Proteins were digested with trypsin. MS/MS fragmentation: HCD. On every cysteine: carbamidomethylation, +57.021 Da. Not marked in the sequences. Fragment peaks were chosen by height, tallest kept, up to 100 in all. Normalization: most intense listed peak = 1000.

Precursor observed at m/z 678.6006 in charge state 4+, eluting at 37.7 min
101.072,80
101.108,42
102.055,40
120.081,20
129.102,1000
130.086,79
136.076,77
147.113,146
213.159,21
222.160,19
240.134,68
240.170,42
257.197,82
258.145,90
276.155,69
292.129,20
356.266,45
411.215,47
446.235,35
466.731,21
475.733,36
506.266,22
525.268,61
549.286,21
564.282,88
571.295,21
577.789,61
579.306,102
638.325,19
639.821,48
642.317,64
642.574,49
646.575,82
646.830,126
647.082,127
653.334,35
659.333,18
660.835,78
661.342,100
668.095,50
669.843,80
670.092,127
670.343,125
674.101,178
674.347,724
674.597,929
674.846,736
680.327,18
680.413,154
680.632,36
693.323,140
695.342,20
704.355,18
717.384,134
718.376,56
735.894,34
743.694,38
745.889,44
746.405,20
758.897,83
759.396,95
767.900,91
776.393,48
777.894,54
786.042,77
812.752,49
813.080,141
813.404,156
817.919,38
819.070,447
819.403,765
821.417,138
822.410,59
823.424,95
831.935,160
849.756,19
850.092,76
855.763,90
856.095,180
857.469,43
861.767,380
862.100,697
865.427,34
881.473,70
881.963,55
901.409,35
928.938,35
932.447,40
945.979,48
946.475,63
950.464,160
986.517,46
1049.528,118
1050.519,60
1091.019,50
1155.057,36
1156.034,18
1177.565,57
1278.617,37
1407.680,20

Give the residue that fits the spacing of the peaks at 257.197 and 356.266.
A residue mass of 99.068, that of valine (V), matches the observed gap of 99.069.

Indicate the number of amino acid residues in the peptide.
It has 21 residues.

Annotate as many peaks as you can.
147.113 [y1] | 276.155 [y2] | 564.282 [y4] | 693.323 [y5] | 821.417 [y6] | 411.215 [y6²⁺] | 950.464 [y7] | 475.733 [y7²⁺] | 1049.528 [y8] | 525.268 [y8²⁺] | 639.821 [y10²⁺] | 777.894 [y12²⁺] | 786.042 [y18³⁺] | 819.070 [y19³⁺] | 861.767 [y20³⁺] | 646.575 [y20⁴⁺] | 257.197 [b2] | 129.102 [b2²⁺] | 356.266 [b3] | 579.306 [b9²⁺] | 660.835 [b10²⁺] | 717.384 [b11²⁺] | 767.900 [b12²⁺] | 831.935 [b13²⁺] | 881.473 [b14²⁺] | 945.979 [b15²⁺] | 812.752 [b19³⁺] | 855.763 [b20³⁺] | 130.086 [y1-NH3] | 258.145 [y2-H2O] | 932.447 [y7-H2O] | 466.731 [y7-H2O²⁺] | 240.170 [b2-NH3] | 758.897 [b12-H2O²⁺] | 759.396 [b12-NH3²⁺] | 823.424 [b13-NH3²⁺] | 101.108 [a1] | 674.101 [prec-H2O⁴⁺] | 674.347 [prec-NH3⁴⁺] | 101.072 [imm. Q] | 102.055 [imm. E] | 136.076 [imm. Y] | 646.830 [y20⁴⁺+i] | 647.082 [y20⁴⁺+2i] | 661.342 [b10²⁺+i] | 674.597 [prec-NH3⁴⁺+i] | 674.846 [prec-NH3⁴⁺+2i] | 813.080 [b19³⁺+i] | 819.403 [y19³⁺+i] | 856.095 [b20³⁺+i] | 862.100 [y20³⁺+i] | 946.475 [b15²⁺+i]

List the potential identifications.
#1 KKVENTRWDYLTQVEKECKEK: very high